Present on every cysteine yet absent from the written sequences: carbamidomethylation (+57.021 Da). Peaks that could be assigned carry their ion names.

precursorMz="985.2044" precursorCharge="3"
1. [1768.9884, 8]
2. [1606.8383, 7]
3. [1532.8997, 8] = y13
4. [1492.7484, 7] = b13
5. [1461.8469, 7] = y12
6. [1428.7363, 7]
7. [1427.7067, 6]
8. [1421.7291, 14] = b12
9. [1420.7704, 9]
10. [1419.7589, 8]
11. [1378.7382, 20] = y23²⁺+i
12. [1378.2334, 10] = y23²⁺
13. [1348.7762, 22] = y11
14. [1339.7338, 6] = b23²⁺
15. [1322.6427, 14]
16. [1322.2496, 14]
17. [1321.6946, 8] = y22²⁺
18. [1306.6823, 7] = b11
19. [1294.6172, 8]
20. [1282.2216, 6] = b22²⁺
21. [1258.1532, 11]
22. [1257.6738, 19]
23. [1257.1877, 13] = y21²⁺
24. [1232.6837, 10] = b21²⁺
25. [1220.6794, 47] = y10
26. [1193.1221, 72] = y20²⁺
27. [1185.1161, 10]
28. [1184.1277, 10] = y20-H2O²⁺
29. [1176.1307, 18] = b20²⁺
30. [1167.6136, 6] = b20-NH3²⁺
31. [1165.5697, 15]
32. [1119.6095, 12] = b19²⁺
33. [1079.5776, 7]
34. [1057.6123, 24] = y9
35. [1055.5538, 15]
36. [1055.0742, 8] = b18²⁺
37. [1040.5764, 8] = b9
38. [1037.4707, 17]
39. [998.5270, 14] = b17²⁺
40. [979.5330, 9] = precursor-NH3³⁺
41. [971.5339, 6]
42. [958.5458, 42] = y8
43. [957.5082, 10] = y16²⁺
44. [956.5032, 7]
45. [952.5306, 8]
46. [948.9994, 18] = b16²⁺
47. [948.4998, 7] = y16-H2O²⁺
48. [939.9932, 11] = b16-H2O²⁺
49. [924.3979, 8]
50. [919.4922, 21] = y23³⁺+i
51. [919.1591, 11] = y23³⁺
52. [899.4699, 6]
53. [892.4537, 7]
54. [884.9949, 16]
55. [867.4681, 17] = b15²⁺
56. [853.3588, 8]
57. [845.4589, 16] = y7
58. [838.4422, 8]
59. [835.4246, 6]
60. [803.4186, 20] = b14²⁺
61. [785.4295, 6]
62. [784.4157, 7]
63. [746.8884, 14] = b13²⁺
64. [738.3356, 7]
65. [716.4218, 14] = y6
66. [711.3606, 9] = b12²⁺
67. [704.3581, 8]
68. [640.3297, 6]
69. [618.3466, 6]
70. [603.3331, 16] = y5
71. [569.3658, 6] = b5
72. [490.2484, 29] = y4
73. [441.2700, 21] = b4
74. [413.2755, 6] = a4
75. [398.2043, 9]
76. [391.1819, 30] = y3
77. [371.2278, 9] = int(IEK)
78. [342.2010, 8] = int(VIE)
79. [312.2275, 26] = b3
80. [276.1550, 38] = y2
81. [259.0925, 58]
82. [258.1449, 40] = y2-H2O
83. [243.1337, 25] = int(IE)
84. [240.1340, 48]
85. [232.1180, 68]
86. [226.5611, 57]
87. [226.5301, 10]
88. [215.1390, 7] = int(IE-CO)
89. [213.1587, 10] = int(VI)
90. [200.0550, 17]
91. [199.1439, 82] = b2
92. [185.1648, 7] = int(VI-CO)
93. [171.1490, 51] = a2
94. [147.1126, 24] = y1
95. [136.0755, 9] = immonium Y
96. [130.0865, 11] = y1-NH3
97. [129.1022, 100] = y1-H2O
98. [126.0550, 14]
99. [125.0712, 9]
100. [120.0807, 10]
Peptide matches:
- VVIEKPMKDHEDALKYVLELIVDEK - 0.99
Share of listed intensity explained: 66%
Cleavages seen: 19 of 24
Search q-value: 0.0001
Protein match: Acetate kinase (ackA, H9UAT5)
Protein positions: 50-74
Measured neutral mass: 2952.591 Da
Order not shown by the fragments: P6-D9, H10-E11

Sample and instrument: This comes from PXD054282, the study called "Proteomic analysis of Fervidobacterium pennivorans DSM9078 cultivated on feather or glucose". Taxonomy: Fervidobacterium pennivorans DSM 9078. Conditions of this sample: strain: DSM 9078; genome: CP003260. The protease used was trypsin. MS instrument: Orbitrap Exploris 480.